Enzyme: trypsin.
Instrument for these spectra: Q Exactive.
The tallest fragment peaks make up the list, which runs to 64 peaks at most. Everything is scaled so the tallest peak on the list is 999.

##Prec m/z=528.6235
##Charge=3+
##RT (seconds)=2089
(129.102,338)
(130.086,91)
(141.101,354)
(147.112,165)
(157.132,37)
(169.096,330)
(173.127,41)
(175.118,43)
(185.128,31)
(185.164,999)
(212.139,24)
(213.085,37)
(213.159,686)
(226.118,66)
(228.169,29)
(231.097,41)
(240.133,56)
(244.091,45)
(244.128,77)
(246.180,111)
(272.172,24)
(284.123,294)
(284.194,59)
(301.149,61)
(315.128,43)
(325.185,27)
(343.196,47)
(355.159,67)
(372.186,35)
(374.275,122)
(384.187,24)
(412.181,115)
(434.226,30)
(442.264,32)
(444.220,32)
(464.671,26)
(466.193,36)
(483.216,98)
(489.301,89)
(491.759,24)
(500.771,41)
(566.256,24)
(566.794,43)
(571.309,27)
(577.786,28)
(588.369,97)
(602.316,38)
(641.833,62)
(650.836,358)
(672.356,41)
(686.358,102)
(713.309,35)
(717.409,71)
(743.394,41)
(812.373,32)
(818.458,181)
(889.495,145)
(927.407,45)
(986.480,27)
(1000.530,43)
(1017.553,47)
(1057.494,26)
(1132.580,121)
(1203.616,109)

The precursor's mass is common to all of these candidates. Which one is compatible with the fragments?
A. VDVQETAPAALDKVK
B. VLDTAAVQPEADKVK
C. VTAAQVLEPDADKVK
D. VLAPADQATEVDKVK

Answer: D
How many b and y ions match? 4 for A, 7 for B, 5 for C and 17 for D.

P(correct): 99%
Fragment ions: 129.10 [y1-H2O+], 130.09 [y1-NH3+], 141.10 [internal AP-CO], 147.11 [y1+], 157.13 [internal LA-CO], 169.10 [internal AP], 185.13 [internal LA], 185.16 [a2+], 213.09 [internal TE-H2O], 213.16 [b2+], 228.17 [y2-H2O+], 231.10 [internal TE], 240.13 [internal APA], 244.09 [internal DQ], 244.13 [internal DK], 246.18 [y2+], 284.12 [internal PAD], 284.19 [b3+], 301.15 [internal QAT], 315.13 [internal ADQ], 343.20 [internal VDK], 355.16 [internal APAD], 374.28 [y3+], 412.18 [internal PADQ], 434.23 [y12+++], 442.26 [internal VDKV], 483.22 [internal PADQA], 489.30 [y4+], 500.77 [y9-NH3++], 566.79 [y10++], 588.37 [y5+], 602.32 [y11++], 641.83 [y12-H2O++], 650.84 [y12++], 686.36 [y13++], 717.41 [y6+], 818.46 [y7+], 889.50 [y8+], 1000.53 [y9-NH3+], 1017.55 [y9+], 1132.58 [y10+], 1203.62 [y11+]